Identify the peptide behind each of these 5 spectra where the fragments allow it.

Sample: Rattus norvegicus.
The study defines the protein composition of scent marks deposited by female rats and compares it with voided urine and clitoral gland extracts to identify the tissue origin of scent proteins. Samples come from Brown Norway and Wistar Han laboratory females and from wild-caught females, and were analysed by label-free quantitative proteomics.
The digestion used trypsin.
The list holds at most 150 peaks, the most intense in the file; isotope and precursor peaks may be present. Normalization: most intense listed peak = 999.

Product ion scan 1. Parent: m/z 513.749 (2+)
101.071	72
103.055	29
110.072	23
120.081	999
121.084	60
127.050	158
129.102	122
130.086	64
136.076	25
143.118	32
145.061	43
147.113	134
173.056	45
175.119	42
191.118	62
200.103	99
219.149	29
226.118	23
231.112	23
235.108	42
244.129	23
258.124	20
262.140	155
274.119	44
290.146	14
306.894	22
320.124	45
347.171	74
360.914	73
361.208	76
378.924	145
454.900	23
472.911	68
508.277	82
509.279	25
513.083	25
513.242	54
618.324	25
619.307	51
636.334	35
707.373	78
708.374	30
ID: GDFAQFVDK
Confidence: high, 99%
Could also be: none found
Protein match: Albumin (Alb, P02770) | Measured neutral mass: 1025.483 Da
Interpreted peaks: {"147.11": "y1+", "262.14": "y2+", "361.21": "y3+", "508.28": "y4+", "636.33": "y5+", "707.37": "y6+", "173.06": "b2+", "320.12": "b3+", "129.10": "y1-H2O+", "130.09": "y1-NH3+", "244.13": "y2-H2O+", "618.32": "y5-H2O+", "619.31": "y5-NH3+", "145.06": "a2+", "200.10": "internal AQ", "347.17": "internal FAQ", "101.07": "Q immonium", "120.08": "F immonium", "121.08": "F immonium isotope", "509.28": "y4+ isotope", "708.37": "y6+ isotope"}

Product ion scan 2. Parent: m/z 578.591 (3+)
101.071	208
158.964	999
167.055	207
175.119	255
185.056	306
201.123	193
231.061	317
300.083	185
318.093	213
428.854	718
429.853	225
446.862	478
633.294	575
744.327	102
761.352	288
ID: DDSLEGQDLQSENQR
Confidence: fairly high, 90%
Could also be: none found
Protein match: Lipoprotein(a) like 2, pseudogene (Lpal2, D3ZVB6) | Measured neutral mass: 1732.751 Da
Interpreted peaks: {"175.12": "y1+", "633.29": "y5+", "761.35": "y6+", "231.06": "b2+", "318.09": "b3+", "744.33": "y6-NH3+", "300.08": "b3-H2O+", "101.07": "Q immonium"}

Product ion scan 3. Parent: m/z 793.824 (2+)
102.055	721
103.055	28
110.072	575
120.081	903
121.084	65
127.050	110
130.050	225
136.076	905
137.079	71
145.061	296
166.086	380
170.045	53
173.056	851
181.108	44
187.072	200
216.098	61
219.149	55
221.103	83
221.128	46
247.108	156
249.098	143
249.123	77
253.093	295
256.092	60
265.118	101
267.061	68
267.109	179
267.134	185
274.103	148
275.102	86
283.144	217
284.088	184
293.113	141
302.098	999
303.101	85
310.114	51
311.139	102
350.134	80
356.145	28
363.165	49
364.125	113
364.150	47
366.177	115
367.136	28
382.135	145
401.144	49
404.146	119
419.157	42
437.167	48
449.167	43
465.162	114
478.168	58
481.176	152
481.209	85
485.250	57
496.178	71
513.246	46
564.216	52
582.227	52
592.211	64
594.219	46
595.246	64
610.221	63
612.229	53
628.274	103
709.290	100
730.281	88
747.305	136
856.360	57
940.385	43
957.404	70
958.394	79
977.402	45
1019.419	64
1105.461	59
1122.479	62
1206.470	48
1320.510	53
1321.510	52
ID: DGEYFVEHDGGNTF
Confidence: high, 99%
Could also be: none found
Protein match: RCG31930 (Mup4, A0A8I6A4R9) | Measured neutral mass: 1585.633 Da
Interpreted peaks: {"166.09": "y1+", "267.13": "y2+", "747.31": "y7+", "1122.48": "y10+", "173.06": "b2+", "302.10": "b3+", "465.16": "b4+", "612.23": "b5+", "977.40": "b8+", "1206.47": "b11+", "1320.51": "b12+", "249.12": "y2-H2O+", "363.17": "y3-H2O+", "364.15": "y3-NH3+", "730.28": "y7-NH3+", "957.40": "y9-H2O+", "958.39": "y9-NH3+", "1105.46": "y10-NH3+", "284.09": "b3-H2O+", "594.22": "b5-H2O+", "145.06": "a2+", "274.10": "a3+", "437.17": "a4+", "187.07": "internal GE", "216.10": "internal NT", "249.10": "internal EH-H2O", "253.09": "internal HD", "265.12": "internal EY-CO", "267.11": "internal EH", "275.10": "internal EY-H2O", "283.14": "internal YF-CO", "293.11": "internal EY", "310.11": "internal HDG", "311.14": "internal YF", "350.13": "internal GEY", "364.13": "internal EHD-H2O", "366.18": "internal VEH", "367.14": "internal HDGG", "382.14": "internal EHD", "513.25": "internal FVEH", "102.06": "E immonium", "110.07": "H immonium", "120.08": "F immonium", "136.08": "Y immonium", "121.08": "F immonium isotope", "137.08": "Y immonium isotope", "303.10": "b3+ isotope", "1321.51": "b12+ isotope"}

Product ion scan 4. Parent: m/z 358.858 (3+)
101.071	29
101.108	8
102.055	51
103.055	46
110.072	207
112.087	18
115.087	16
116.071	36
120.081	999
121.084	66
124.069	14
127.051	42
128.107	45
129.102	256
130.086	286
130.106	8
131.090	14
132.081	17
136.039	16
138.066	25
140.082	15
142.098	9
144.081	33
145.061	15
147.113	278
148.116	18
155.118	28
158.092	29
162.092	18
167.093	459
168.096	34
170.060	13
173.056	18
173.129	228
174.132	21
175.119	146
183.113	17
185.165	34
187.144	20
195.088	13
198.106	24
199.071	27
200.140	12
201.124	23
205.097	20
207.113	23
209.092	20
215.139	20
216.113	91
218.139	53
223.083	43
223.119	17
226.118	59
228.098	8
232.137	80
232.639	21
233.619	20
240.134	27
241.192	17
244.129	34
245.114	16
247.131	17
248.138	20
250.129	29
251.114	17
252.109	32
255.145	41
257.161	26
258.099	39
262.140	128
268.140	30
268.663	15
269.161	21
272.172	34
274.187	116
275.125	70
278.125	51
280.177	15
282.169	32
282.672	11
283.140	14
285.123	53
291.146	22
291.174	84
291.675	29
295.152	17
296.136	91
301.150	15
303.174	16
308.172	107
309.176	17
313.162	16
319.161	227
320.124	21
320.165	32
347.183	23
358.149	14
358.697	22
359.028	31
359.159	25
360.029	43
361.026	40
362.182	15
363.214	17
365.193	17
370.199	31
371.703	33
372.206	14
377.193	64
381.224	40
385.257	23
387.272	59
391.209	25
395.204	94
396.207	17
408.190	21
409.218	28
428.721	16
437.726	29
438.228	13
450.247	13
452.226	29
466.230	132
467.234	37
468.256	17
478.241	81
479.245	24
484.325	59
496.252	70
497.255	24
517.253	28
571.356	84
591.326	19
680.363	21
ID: SIH(cam)TLFGDK
Confidence: very low, 35%
Could also be: (cam)-SIHTLFGDK (very low, 20%); (cam)-SLHTLFGDK (very low, 20%)
Measured neutral mass: 1073.552 Da
Interpreted peaks, assuming the first: {"147.11": "y1+", "262.14": "y2+", "319.16": "y3+", "466.23": "y4+", "233.62": "y4++", "680.36": "y6+", "437.73": "y7++", "201.12": "b2+", "395.20": "b3+", "198.11": "b3++", "496.25": "b4+", "129.10": "y1-H2O+", "130.09": "y1-NH3+", "244.13": "y2-H2O+", "245.11": "y2-NH3+", "301.15": "y3-H2O+", "428.72": "y7-H2O++", "183.11": "b2-H2O+", "377.19": "b3-H2O+", "478.24": "b4-H2O+", "591.33": "b5-H2O+", "173.13": "a2+", "468.26": "a4+", "145.06": "internal GD-CO", "173.06": "internal GD", "187.14": "internal TL-CO", "205.10": "internal FG", "215.14": "internal TL", "268.14": "internal H(cam)T-CO", "278.13": "internal H(cam)T-H2O", "280.18": "internal IH(cam)-CO", "296.14": "internal H(cam)T", "308.17": "internal IH(cam)", "320.12": "internal FGD", "391.21": "internal IH(cam)T-H2O", "409.22": "internal IH(cam)T", "101.11": "K immonium", "110.07": "H immonium", "120.08": "F immonium", "121.08": "F immonium isotope", "130.11": "y1-H2O+ isotope", "131.09": "y1-NH3+ isotope", "148.12": "y1+ isotope", "174.13": "a2+ isotope", "309.18": "internal IH(cam) isotope", "320.17": "y3+ isotope", "396.21": "b3+ isotope", "438.23": "y7++ isotope", "467.23": "y4+ isotope", "479.25": "b4-H2O+ isotope", "497.26": "b4+ isotope"}

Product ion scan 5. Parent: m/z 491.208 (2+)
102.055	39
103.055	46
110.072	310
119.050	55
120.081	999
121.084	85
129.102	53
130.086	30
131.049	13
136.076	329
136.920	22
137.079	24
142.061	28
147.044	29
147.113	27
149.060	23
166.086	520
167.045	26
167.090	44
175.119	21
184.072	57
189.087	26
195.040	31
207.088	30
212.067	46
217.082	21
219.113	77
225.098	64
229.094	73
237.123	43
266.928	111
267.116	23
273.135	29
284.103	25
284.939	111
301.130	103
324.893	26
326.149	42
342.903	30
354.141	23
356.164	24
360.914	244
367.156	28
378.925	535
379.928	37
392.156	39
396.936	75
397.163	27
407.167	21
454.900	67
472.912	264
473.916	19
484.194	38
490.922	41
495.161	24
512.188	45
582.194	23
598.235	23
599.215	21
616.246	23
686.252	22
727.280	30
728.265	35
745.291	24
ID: NNYHSEAF
Confidence: high, 98%
Could also be: none found
Measured neutral mass: 980.401 Da
Interpreted peaks: {"166.09": "y1+", "237.12": "y2+", "229.09": "b2+", "392.16": "b3+", "616.25": "b5+", "745.29": "b6+", "219.11": "y2-H2O+", "212.07": "b2-NH3+", "512.19": "b4-NH3+", "598.24": "b5-H2O+", "599.22": "b5-NH3+", "727.28": "b6-H2O+", "728.27": "b6-NH3+", "189.09": "internal SE-CO", "207.09": "internal HS-H2O", "217.08": "internal SE", "225.10": "internal HS", "273.14": "internal YH-CO", "301.13": "internal YH", "354.14": "internal HSE", "102.06": "E immonium", "110.07": "H immonium", "120.08": "F immonium", "136.08": "Y immonium", "121.08": "F immonium isotope", "137.08": "Y immonium isotope", "167.09": "y1+ isotope"}